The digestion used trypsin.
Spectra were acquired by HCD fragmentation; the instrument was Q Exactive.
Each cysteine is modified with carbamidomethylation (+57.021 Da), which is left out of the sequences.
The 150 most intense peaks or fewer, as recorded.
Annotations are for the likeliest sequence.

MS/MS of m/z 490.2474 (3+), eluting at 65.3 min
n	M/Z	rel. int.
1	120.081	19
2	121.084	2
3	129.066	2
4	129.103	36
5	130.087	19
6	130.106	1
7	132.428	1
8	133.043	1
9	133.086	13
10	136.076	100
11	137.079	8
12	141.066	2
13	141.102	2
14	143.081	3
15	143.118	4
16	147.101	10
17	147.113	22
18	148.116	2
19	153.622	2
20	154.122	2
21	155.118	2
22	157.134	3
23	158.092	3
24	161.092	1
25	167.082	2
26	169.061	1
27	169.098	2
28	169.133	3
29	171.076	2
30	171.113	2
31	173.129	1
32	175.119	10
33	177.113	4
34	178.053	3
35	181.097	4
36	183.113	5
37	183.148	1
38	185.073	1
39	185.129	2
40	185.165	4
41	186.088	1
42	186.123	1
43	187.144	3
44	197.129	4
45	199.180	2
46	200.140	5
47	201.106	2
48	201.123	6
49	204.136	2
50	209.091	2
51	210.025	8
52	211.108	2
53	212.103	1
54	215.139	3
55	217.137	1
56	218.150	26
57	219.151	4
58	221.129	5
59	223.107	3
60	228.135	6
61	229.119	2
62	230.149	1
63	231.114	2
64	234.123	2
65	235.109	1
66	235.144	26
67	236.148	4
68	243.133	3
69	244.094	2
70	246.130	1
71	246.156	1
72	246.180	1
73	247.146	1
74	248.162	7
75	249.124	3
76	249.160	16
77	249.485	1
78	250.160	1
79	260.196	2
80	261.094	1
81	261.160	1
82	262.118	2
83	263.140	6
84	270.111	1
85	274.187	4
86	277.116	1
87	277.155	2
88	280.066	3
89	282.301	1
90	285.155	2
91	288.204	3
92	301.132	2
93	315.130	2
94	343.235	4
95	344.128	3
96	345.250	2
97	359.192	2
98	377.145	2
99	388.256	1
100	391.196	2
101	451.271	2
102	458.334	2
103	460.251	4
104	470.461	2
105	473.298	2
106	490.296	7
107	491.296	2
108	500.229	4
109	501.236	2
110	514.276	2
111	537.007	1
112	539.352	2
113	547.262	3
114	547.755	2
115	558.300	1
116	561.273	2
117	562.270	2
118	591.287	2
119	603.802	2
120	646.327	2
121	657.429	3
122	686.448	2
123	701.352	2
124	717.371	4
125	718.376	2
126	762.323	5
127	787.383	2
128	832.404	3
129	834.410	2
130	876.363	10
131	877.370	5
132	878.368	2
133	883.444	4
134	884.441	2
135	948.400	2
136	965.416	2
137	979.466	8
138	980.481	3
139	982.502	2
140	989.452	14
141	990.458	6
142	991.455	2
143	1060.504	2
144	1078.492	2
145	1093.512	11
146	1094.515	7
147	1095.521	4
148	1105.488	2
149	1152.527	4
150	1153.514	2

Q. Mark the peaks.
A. 147.113 y1; 218.150 y2; 561.273 y5; 717.371 y6; 359.192 y6++; 832.404 y7; 979.466 y8; 1093.512 y9; 547.262 y9++; 603.802 y10++; 263.140 b2; 129.103 y1-H2O; 130.087 y1-NH3; 200.140 y2-H2O; 201.123 y2-NH3; 235.144 a2; 228.135 int IN; 234.123 int NF-CO; 249.160 int YI-CO; 262.118 int NF; 277.155 int YI; 344.128 int PMD; 377.145 int NFD; 391.196 int YIN; 500.229 int DRPM; 120.081 immonium F; 136.076 immonium Y; 121.084 immonium F M+1; 130.106 y1-H2O M+1; 137.079 immonium Y M+1; 148.116 y1 M+1; 236.148 a2 M+1; 250.160 int YI-CO M+1; 501.236 int DRPM M+1; 718.376 y6 M+1; 1094.515 y9 M+1; 1095.521 y9 M+2

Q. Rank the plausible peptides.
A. VYINFDRPMDAK
Assignment confidence: very strong, 99%

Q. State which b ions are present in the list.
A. b2.

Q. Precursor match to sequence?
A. m/z (calc) = 490.2466; error = +1.6 ppm.

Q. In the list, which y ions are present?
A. y1, y2, y5, y6, y7, y8, y9 and y10.

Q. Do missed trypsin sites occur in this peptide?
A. Missed sites: 0.